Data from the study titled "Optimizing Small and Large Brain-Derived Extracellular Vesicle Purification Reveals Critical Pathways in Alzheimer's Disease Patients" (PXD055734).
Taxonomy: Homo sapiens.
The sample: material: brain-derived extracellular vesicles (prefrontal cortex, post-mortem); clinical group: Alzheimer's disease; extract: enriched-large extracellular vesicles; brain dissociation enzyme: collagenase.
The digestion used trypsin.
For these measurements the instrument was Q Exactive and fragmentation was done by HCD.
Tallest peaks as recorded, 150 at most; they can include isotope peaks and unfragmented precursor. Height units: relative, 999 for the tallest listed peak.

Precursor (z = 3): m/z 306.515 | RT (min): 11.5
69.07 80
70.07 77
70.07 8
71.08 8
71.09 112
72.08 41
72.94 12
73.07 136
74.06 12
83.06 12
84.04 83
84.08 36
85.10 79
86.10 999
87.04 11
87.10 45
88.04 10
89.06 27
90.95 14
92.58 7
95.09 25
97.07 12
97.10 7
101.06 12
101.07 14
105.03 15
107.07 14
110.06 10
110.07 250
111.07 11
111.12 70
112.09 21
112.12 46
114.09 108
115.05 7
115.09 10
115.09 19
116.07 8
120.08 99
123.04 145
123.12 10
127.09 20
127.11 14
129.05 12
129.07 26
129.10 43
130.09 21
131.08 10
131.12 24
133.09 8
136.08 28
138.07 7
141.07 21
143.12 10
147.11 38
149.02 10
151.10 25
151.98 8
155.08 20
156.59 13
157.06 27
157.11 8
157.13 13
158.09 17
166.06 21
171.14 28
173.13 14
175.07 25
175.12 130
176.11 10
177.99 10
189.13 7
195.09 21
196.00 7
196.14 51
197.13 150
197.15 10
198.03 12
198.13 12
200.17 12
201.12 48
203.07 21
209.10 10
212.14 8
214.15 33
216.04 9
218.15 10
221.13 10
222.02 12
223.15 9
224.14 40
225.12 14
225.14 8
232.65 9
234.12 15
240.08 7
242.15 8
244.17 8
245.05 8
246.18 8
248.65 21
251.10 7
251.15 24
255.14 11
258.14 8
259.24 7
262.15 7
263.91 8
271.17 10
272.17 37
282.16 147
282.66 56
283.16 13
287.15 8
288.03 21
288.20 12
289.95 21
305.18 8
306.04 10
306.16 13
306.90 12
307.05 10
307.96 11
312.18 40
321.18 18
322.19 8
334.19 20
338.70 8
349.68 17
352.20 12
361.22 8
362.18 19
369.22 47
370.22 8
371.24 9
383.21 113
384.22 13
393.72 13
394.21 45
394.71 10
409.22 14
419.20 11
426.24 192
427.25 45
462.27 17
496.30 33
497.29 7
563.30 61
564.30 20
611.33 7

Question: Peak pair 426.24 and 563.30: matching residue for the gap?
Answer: Difference 137.06, in line with histidine (H) (residue mass 137.06).

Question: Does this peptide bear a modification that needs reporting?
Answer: No, none.

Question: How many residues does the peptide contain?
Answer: Residues: 8.

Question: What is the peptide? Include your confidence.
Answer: IQLHGPPR
Assignment confidence: almost certain

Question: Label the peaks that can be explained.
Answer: immonium P 70.07 | immonium Q-NH3 84.04 | immonium L/I 86.10 | immonium L/I 13C 87.10 | immonium Q 101.07 | immonium H 110.07 | immonium H 13C 111.07 | immonium R-NH3 112.09 | internal GP-CO 127.09 | internal GP 155.08 | y1-H2O 157.11 | y1-NH3 158.09 | y1 175.12 | internal HG 195.09 | a2 214.15 | internal LH-CO 223.15 | b2-H2O 224.14 | b2-NH3 225.12 | b2-H2O 13C 225.14 | b2 242.15 | internal LH 251.15 | y2-NH3 255.14 | y2 272.17 | y5^2+ 282.16 | y5^2+ 13C 282.66 | y5^2+ 13C2 283.16 | y6^2+ 338.70 | y3-NH3 352.20 | y3 369.22 | y3 13C 370.22 | y7-NH3^2+ 394.21 | y7-NH3^2+ 13C 394.71 | y4-NH3 409.22 | y4 426.24 | y4 13C 427.25 | y5 563.30 | y5 13C 564.30

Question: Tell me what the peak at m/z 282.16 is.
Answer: You are looking at y5^2+ at m/z 282.16, which corresponds to the last 5 residues (HGPPR), charge 2+.

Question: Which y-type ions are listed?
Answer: y1, y2, y3, y4, y5 and y6.

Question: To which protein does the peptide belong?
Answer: Basigin (BSG, P35613), residues 215 to 222.